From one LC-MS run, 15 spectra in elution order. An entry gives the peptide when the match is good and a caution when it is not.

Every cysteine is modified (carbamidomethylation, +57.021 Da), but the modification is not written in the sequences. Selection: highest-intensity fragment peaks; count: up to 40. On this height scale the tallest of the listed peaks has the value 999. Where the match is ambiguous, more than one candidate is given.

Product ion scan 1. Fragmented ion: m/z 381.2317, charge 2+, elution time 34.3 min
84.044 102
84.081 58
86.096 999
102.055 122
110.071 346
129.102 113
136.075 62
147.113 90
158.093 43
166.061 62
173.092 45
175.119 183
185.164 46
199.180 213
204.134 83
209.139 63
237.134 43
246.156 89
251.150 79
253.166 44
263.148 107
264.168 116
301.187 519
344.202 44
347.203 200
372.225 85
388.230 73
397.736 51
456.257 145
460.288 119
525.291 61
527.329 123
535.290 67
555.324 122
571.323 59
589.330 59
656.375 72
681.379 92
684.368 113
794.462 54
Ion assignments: {"86.10": "imm L/I", "301.19": "y3", "199.18": "a2", "129.10": "y1-H2O", "147.11": "y1", "372.23": "y4", "204.13": "y2", "535.29": "y5", "136.08": "imm Y", "84.08": "imm K-NH3"}
Hits: {"ILYAPGK": 0.99}
PTMs: none
Elemental formula: C37H60N8O9
Monoisotopic mass: 760.4483 Da
Precursor error: +0.7 ppm
Share of listed intensity explained: 44%
Cleavages seen: 5 of 6
Taxon: Cupriavidus metallidurans
Precursor neutral mass: 760.449 Da
Likely interfering peptide: LREGVELTAR [z=3] - y1 175.12, y2 246.16, y3 347.20, b4 456.26, y4 460.29, b5 555.32, y5 589.33, b6 684.37

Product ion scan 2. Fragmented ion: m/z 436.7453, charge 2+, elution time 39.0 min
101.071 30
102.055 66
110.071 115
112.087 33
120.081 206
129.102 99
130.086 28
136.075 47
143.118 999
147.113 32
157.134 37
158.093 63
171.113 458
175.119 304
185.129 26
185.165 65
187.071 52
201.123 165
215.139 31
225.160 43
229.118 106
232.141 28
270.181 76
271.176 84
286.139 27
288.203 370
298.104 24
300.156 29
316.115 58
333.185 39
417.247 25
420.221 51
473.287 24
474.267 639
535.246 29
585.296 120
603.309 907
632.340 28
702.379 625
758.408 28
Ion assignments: {"143.12": "a2", "603.31": "y5", "474.27": "y4", "702.38": "y6", "171.11": "b2", "288.20": "y2", "175.12": "y1", "201.12": "VE-CO internal", "229.12": "VE internal", "271.18": "y2-NH3", "270.18": "b3", "102.06": "imm E", "158.09": "y1-NH3", "316.12": "EGE internal", "187.07": "EG internal", "112.09": "imm R-NH3", "300.16": "GEI internal", "286.14": "VEG internal", "417.25": "y3", "298.10": "EGE-H2O internal"}
Hits: {"GLVEGEIR": 0.99}
PTMs: none
Elemental formula: C37H65N11O13
Monoisotopic mass: 871.4763 Da
Precursor error: -0.3 ppm
Share of listed intensity explained: 82%
Cleavages seen: 6 of 7
Taxon: Cupriavidus metallidurans
Precursor neutral mass: 871.476 Da

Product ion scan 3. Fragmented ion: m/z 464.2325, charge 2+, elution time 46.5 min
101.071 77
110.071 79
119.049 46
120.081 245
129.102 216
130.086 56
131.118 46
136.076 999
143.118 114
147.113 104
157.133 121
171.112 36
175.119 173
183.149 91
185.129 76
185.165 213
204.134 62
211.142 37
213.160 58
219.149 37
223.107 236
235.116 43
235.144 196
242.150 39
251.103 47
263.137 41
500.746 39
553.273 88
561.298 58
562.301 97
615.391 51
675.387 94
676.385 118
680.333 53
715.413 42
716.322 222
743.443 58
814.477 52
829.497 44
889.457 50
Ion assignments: {"136.08": "imm Y", "120.08": "imm F", "129.10": "y1-H2O", "147.11": "y1", "130.09": "y1-NH3"}
Hits: {"YGDFALNK": 0.60, "anything else": 0.40}
Precursor neutral mass: 926.450 Da

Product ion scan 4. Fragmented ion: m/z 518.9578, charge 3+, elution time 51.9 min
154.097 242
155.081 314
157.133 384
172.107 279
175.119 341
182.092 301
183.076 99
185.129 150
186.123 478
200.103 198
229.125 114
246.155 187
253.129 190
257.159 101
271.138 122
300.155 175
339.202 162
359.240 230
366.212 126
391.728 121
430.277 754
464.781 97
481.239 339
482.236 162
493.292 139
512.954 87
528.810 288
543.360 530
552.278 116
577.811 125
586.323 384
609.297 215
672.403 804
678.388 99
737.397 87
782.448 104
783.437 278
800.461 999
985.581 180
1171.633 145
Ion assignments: {"800.46": "y7", "672.40": "y6", "430.28": "y4", "543.36": "y5", "186.12": "GK internal", "157.13": "AI-CO internal", "586.32": "y11++", "175.12": "y1", "481.24": "b5-H2O", "182.09": "b2-H2O", "528.81": "y10++", "172.11": "a2", "783.44": "y7-NH3", "359.24": "y3", "609.30": "b7-H2O", "200.10": "b2", "253.13": "b3-H2O", "246.16": "y2", "985.58": "y9", "300.16": "AID internal", "185.13": "AI internal", "1171.63": "y11", "493.29": "y9++", "366.21": "b4-H2O", "577.81": "y11-NH3++", "271.14": "b3", "391.73": "y7-H2O++", "552.28": "b6-H2O", "782.45": "y7-H2O", "257.16": "KQ internal", "678.39": "y13++", "183.08": "b2-NH3", "464.78": "y8++", "512.95": "p-H2O+++", "737.40": "b8-H2O"}
Hits: {"QAAIDAGKQEIALAR": 0.99}
PTMs: none
Elemental formula: C66H115N21O22
Monoisotopic mass: 1553.8526 Da
Precursor error: -0.6 ppm
Share of listed intensity explained: 90%
Cleavages seen: 13 of 14
Taxon: Cupriavidus metallidurans
Precursor neutral mass: 1553.852 Da

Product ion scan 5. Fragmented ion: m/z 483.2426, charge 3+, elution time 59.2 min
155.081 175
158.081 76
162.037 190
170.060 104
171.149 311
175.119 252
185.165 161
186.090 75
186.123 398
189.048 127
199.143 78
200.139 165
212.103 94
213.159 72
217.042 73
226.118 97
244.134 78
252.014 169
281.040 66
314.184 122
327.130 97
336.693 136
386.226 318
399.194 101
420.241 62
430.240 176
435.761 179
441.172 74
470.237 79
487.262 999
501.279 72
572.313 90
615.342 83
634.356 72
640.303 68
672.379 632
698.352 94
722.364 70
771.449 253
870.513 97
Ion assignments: {"175.12": "y1", "430.24": "y4", "572.31": "y6", "186.09": "b2", "501.28": "y5"}
Hits: {"ANLQACFAAAPSAR": 0.90}
PTMs: only the fixed ones
Elemental formula: C61H98N20O19S
Monoisotopic mass: 1446.7038 Da
Precursor error: +1.5 ppm
Share of listed intensity explained: 10%
Cleavages seen: 5 of 13
Taxon: Cupriavidus metallidurans
Precursor neutral mass: 1446.706 Da

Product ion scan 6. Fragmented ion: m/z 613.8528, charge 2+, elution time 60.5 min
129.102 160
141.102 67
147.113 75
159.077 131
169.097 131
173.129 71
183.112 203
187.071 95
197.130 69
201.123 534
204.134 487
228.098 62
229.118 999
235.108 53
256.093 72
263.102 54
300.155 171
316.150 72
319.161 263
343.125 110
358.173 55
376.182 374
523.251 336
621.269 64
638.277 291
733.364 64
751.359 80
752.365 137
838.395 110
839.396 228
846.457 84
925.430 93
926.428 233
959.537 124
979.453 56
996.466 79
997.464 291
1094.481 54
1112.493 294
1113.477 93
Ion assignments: {"129.10": "y1-H2O", "169.10": "b2", "959.54": "y8", "846.46": "y7", "147.11": "y1", "141.10": "a2", "733.36": "y6"}
Hits: {"APVLLQEETVK": 0.90}
PTMs: none
Elemental formula: C55H95N13O18
Monoisotopic mass: 1225.6918 Da
Precursor error: -0.6 ppm
Share of listed intensity explained: 10%
Cleavages seen: 5 of 10
Taxon: Cupriavidus metallidurans
Precursor neutral mass: 1225.691 Da

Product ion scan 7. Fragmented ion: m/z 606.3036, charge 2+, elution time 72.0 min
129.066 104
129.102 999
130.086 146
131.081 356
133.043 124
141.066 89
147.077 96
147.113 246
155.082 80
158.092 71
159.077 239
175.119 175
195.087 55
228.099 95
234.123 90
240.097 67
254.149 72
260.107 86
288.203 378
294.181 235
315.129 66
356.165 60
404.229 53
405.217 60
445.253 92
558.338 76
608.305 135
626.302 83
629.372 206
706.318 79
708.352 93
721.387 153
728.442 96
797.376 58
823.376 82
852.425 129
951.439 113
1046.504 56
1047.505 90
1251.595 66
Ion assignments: {"129.10": "y1-H2O", "147.11": "y1", "294.18": "y2", "130.09": "y1-NH3", "240.10": "b2-H2O"}
Hits: {"EQLDALM[Oxidation]TFK": 0.60, "anything else": 0.40}
Precursor neutral mass: 1210.593 Da

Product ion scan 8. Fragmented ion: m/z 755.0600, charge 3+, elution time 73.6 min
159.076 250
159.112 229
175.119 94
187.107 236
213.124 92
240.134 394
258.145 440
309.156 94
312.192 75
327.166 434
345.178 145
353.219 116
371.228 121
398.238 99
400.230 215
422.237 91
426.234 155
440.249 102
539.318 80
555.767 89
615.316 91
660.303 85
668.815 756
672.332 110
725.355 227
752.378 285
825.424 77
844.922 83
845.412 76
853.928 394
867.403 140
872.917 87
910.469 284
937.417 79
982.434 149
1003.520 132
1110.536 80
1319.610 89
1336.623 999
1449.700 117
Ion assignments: {"1336.62": "y12", "668.82": "y12++", "258.15": "b3", "327.17": "b4-H2O", "853.93": "y16++", "240.13": "b3-H2O", "752.38": "y7", "910.47": "y17++", "159.08": "b2", "187.11": "VS internal", "159.11": "VS-CO internal", "725.36": "y13++", "400.23": "y4", "426.23": "b5-H2O", "982.43": "y9", "345.18": "b4", "867.40": "y8", "1003.52": "y19++", "371.23": "VLGT internal", "1449.70": "y13", "175.12": "y1", "615.32": "y6", "1319.61": "y12-NH3", "555.77": "y10++", "660.30": "y12-NH3++", "844.92": "y16-H2O++", "539.32": "b6-H2O", "1110.54": "y10", "825.42": "y15++", "845.41": "y16-NH3++"}
Hits: {"TGVSVLGTVLPEKDDHNTPGAR": 0.99}
PTMs: none
Elemental formula: C96H159N29O34
Monoisotopic mass: 2262.1604 Da
Precursor error: -1.0 ppm
Share of listed intensity explained: 88%
Cleavages seen: 15 of 21
Taxon: Cupriavidus metallidurans
Precursor neutral mass: 2262.158 Da

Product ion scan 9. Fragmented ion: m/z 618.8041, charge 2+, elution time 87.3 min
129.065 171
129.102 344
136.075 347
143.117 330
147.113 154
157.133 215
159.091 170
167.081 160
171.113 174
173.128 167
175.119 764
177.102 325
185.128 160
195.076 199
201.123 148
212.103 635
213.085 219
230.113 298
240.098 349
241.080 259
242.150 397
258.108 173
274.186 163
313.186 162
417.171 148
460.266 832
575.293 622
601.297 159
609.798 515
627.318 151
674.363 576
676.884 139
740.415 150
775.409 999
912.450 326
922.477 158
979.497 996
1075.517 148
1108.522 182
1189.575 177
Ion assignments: {"775.41": "y6", "979.50": "y8", "460.27": "y3", "175.12": "y1", "575.29": "y4", "674.36": "y5", "609.80": "p-H2O++", "240.10": "b2-H2O", "230.11": "a2", "241.08": "b2-NH3", "258.11": "b2", "159.09": "imm W", "173.13": "TV-CO internal", "274.19": "y2", "922.48": "y7", "201.12": "TV internal"}
Hits: {"QEGFTVDWVR": 0.99}
PTMs: none
Elemental formula: C56H81N15O17
Monoisotopic mass: 1235.5935 Da
Precursor error: +0.1 ppm
Share of listed intensity explained: 56%
Cleavages seen: 8 of 9
Taxon: Cupriavidus metallidurans
Precursor neutral mass: 1235.594 Da
Likely interfering peptide: GAIAALGINYGDLGHQTGK [z=3] - b2 129.07, y1 147.11, b3 242.15, b4 313.19, y6 627.32, y9 912.45, y10 1075.52

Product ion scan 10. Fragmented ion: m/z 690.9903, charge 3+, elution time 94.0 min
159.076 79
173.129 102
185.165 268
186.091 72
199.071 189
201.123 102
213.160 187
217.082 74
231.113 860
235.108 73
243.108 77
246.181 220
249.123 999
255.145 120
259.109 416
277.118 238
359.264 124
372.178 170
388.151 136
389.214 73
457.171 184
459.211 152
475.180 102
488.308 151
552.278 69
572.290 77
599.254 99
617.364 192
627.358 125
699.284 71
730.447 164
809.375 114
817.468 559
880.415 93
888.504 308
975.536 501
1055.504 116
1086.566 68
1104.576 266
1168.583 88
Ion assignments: {"809.38": "y6", "880.42": "y7", "243.11": "b2", "389.21": "y3", "699.28": "b6-H2O", "552.28": "y4"}
Hits: {"NQQNMTVIDFAEQYNQK": 0.90}
PTMs: none
Elemental formula: C88H135N25O31S
Monoisotopic mass: 2069.9477 Da
Precursor error: +0.7 ppm
Share of listed intensity explained: 6%
Cleavages seen: 5 of 16
Taxon: Cupriavidus metallidurans
Precursor neutral mass: 2069.949 Da

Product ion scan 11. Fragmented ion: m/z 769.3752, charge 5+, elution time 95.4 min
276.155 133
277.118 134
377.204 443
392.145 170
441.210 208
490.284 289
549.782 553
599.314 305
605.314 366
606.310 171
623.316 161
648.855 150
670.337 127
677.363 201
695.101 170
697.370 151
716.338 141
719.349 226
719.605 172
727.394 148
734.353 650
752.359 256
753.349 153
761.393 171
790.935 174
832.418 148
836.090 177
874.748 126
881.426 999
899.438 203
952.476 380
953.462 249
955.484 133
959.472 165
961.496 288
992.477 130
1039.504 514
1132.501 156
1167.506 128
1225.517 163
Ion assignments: {"881.43": "y7", "734.35": "y6", "549.78": "b10++", "1039.50": "y9", "377.20": "y3", "952.48": "y8", "605.31": "y5", "599.31": "b11++", "490.28": "y4", "961.50": "b9", "441.21": "y7++", "677.36": "b13++", "790.94": "b15++", "392.15": "FED internal", "648.86": "b12++", "716.34": "y6-H2O", "277.12": "FE internal", "276.16": "y2"}
Hits: {"TVGDKLEAFHVVGVKPGFNNHEENGQSAFEDITEK": 0.90}
PTMs: none
Elemental formula: C169H256N46O57
Monoisotopic mass: 3841.8547 Da
Precursor error: -3.9 ppm
Share of listed intensity explained: 62%
Cleavages seen: 14 of 34
Taxon: Cupriavidus metallidurans
Precursor neutral mass: 3841.840 Da

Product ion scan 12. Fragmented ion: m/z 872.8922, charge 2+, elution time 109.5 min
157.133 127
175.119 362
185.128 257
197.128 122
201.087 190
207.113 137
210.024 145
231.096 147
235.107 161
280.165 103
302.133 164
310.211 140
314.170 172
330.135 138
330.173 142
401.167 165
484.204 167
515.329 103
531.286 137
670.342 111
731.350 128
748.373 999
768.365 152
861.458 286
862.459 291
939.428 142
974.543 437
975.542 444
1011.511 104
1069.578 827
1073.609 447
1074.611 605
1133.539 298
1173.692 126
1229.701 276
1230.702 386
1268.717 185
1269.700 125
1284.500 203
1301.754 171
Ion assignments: {"175.12": "y1", "1284.50": "y11", "235.11": "b2", "768.37": "y6", "939.43": "y8", "207.11": "a2"}
Hits: {"FSLIDDDGNPFYGER": 0.90}
PTMs: none
Elemental formula: C78H109N19O27
Monoisotopic mass: 1743.7740 Da
Precursor error: -2.4 ppm
Share of listed intensity explained: 12%
Cleavages seen: 5 of 14
Taxon: Cupriavidus metallidurans
Precursor neutral mass: 1743.770 Da

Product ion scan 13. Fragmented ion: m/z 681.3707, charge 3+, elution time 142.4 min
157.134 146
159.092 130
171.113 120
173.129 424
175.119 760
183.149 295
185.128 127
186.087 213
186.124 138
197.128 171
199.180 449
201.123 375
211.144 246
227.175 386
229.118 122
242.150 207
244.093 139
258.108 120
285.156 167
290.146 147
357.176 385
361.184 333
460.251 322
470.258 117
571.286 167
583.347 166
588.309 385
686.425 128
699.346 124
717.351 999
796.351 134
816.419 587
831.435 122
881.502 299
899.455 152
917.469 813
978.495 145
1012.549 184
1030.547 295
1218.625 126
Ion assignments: {"717.35": "y6", "917.47": "y8", "175.12": "y1", "816.42": "y7", "199.18": "a2", "173.13": "TV-CO internal", "227.18": "b2", "357.18": "LQD internal", "588.31": "y5", "201.12": "TV internal", "361.18": "y3", "460.25": "y4", "881.50": "b8", "1030.55": "y9", "186.09": "QG internal", "242.15": "LQ internal", "1012.55": "b9", "571.29": "y5-NH3", "583.35": "b5", "899.46": "y8-H2O", "290.15": "y2", "244.09": "QD internal", "1218.63": "y11", "699.35": "y6-H2O", "229.12": "DL internal", "258.11": "EQ internal", "171.11": "VA internal", "470.26": "LLQD internal"}
Hits: {"ILLQDLQGMLTVEQVADR": 0.99}
PTMs: none
Elemental formula: C88H152N24O29S
Monoisotopic mass: 2041.0878 Da
Precursor error: +1.2 ppm
Share of listed intensity explained: 82%
Cleavages seen: 13 of 17
Taxon: Cupriavidus metallidurans
Precursor neutral mass: 2041.090 Da

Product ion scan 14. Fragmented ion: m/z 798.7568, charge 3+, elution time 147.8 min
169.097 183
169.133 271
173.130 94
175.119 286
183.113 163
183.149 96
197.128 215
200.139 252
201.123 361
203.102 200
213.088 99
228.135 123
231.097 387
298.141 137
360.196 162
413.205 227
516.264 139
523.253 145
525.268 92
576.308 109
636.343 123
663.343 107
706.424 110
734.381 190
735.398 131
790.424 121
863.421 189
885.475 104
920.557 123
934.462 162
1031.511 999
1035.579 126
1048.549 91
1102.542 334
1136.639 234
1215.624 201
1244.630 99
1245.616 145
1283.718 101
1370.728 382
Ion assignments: {"1031.51": "y10", "231.10": "b2", "201.12": "LS internal", "1102.54": "y11", "175.12": "y1", "169.13": "PV-CO internal", "413.21": "b4-H2O", "197.13": "PV internal", "1215.62": "y12", "203.10": "a2", "734.38": "y7", "863.42": "y8", "169.10": "AP internal", "183.11": "LS-H2O internal", "934.46": "y9", "523.25": "PVYY internal", "516.26": "y10++", "298.14": "PAE internal", "636.34": "PVYYI internal", "576.31": "y5", "663.34": "y6", "885.48": "b8-H2O", "213.09": "b2-H2O", "173.13": "LS-CO internal", "1048.55": "b9-H2O"}
Hits: {"TELSIPVYYIIAPAEASSNLSR": 0.90}
PTMs: none
Elemental formula: C108H172N26O35
Monoisotopic mass: 2393.2478 Da
Precursor error: +0.3 ppm
Share of listed intensity explained: 71%
Cleavages seen: 10 of 21
Taxon: Cupriavidus metallidurans
Precursor neutral mass: 2393.249 Da
Likely interfering peptide: QVSFTDTIFIIGTR [z=2] - b2 228.14, y6 706.42, y8 920.56, y9 1035.58, y12 1370.73

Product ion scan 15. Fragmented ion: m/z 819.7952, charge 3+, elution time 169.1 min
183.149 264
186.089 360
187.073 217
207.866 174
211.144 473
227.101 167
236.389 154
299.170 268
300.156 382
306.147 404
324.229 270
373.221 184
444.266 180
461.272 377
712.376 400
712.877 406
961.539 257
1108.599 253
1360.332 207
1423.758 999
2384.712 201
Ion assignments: {"1423.76": "y12", "712.88": "y12++ M+1", "712.38": "y12++", "300.16": "b3", "324.23": "LPL internal", "1108.60": "y9", "187.07": "b2", "373.22": "y3"}
Hits: {"EGLLGQLPLLPFAGHIEWLPTR": 0.60, "anything else": 0.40}
Precursor neutral mass: 2456.364 Da

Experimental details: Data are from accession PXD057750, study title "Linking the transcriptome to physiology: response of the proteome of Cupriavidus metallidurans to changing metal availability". Sampled organism(s): Cupriavidus metallidurans CH34. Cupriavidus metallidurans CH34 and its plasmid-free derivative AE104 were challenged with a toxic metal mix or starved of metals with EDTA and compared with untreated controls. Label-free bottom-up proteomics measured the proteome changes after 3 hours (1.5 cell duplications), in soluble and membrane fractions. Recorded for this sample: medium: Tris-buffered mineral salt medium with sodium gluconate. Digestion protease: trypsin. Spectra were recorded on Orbitrap Exploris 480 using HCD fragmentation.